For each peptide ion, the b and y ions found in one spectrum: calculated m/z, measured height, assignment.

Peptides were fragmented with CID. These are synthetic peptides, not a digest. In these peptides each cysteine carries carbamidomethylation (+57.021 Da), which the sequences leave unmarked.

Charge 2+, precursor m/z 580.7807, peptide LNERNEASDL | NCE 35
1) {247.129, 9} (y2)
2) {334.161, 5} (y3)
3) {405.198, 5} (y4)
4) {414.204, 9} (b7++)
5) {513.278, 9} (b4)
6) {515.233, 100} (b9++)
7) {524.239, 14} (y9++)
8) {756.363, 18} (b6)
9) {827.401, 32} (b7)
10) {914.433, 27} (b8)
11) {933.427, 9} (y8)
12) {1029.460, 9} (b9)

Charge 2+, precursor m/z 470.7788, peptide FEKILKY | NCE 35
1) {182.081, 66} (y1)
2) {259.652, 4} (b4++)
3) {268.676, 8} (y4++)
4) {277.118, 51} (b2)
5) {310.176, 35} (y2)
6) {316.194, 2} (b5++)
7) {332.723, 17} (y5++)
8) {380.242, 82} (b6++)
9) {397.245, 12} (y6++)
10) {405.213, 14} (b3)
11) {423.260, 25} (y3)
12) {518.297, 41} (b4)
13) {536.344, 30} (y4)
14) {631.381, 79} (b5)
15) {664.439, 100} (y5)
16) {759.476, 68} (b6)
17) {793.482, 11} (y6)

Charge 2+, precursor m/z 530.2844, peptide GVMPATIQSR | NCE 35
1) {262.151, 2} (y2)
2) {288.138, 19} (b3)
3) {385.190, 2} (b4)
4) {386.719, 100} (y7++)
5) {390.210, 5} (y3)
6) {452.239, 74} (y8++)
7) {456.228, 3} (b5)
8) {501.774, 1} (y9++)
9) {503.294, 5} (y4)
10) {557.275, 3} (b6)
11) {604.341, 5} (y5)
12) {670.359, 3} (b7)
13) {675.378, 3} (y6)
14) {772.431, 87} (y7)
15) {798.418, 2} (b8)
16) {885.450, 1} (b9)
17) {903.472, 4} (y8)

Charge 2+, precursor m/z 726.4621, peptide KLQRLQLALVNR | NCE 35
1) {242.186, 8} (b2)
2) {289.162, 7} (y2)
3) {343.221, 1} (y6++)
4) {370.245, 6} (b3)
5) {384.248, 2} (b6++)
6) {388.230, 18} (y3)
7) {440.790, 8} (b7++)
8) {463.793, 2} (y8++)
9) {476.309, 18} (b8++)
10) {501.314, 22} (y4)
11) {526.346, 38} (b4)
12) {532.851, 42} (b9++)
13) {541.843, 20} (y9++)
14) {572.352, 41} (y5)
15) {582.385, 13} (b10++)
16) {605.873, 35} (y10++)
17) {639.430, 38} (b5)
18) {662.415, 49} (y11++)
19) {685.436, 49} (y6)
20) {767.489, 25} (b6)
21) {813.494, 51} (y7)
22) {880.573, 19} (b7)
23) {926.578, 100} (y8)
24) {951.610, 38} (b8)
25) {1064.694, 41} (b9)
26) {1082.679, 4} (y9)
27) {1163.762, 48} (b10)
28) {1210.738, 5} (y10)
29) {1277.805, 74} (b11)
30) {1323.822, 2} (y11)

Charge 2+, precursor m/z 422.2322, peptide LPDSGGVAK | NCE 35
1) {147.113, 1} (y1)
2) {211.144, 4} (b2)
3) {326.171, 2} (b3)
4) {365.690, 100} (y8++)
5) {413.203, 7} (b4)
6) {431.261, 1} (y5)
7) {518.293, 4} (y6)
8) {633.320, 20} (y7)
9) {697.352, 1} (b8)
10) {730.373, 15} (y8)

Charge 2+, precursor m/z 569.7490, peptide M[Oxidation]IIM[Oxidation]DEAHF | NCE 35
1) {166.086, 5} (y1)
2) {261.127, 27} (b2)
3) {303.145, 8} (y2)
4) {374.211, 48} (b3)
5) {439.689, 13} (y7++)
6) {487.210, 61} (b8++)
7) {496.231, 13} (y8++)
8) {503.225, 13} (y4)
9) {521.246, 10} (b4)
10) {618.252, 25} (y5)
11) {636.273, 9} (b5)
12) {765.316, 67} (b6)
13) {836.353, 6} (b7)
14) {878.371, 100} (y7)
15) {973.412, 10} (b8)
16) {991.455, 4} (y8)

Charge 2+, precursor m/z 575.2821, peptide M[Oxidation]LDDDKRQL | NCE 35
1) {260.160, 5} (y2)
2) {261.127, 12} (b2)
3) {330.195, 7} (y5++)
4) {376.154, 21} (b3)
5) {387.709, 9} (y6++)
6) {416.262, 10} (y3)
7) {445.705, 22} (b7++)
8) {491.181, 50} (b4)
9) {501.764, 17} (y8++)
10) {509.735, 60} (b8++)
11) {544.357, 100} (y4)
12) {606.208, 10} (b5)
13) {659.383, 22} (y5)
14) {774.410, 31} (y6)
15) {889.437, 19} (y7)
16) {890.404, 9} (b7)
17) {1002.521, 5} (y8)
18) {1018.462, 3} (b8)

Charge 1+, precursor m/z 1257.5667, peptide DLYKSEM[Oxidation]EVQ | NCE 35
1) {392.182, 2} (b3)
2) {520.277, 4} (b4)
3) {607.309, 7} (b5)
4) {736.351, 14} (b6)
5) {738.297, 4} (y6)
6) {866.392, 15} (y7)
7) {883.387, 37} (b7)
8) {1012.429, 23} (b8)
9) {1029.456, 28} (y8)
10) {1111.498, 100} (b9)
11) {1142.540, 19} (y9)

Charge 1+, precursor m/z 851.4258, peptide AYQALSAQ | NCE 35
1) {363.166, 3} (b3)
2) {418.230, 7} (y4)
3) {434.203, 12} (b4)
4) {489.267, 10} (y5)
5) {547.287, 56} (b5)
6) {617.325, 18} (y6)
7) {634.320, 61} (b6)
8) {705.357, 100} (b7)
9) {780.389, 1} (y7)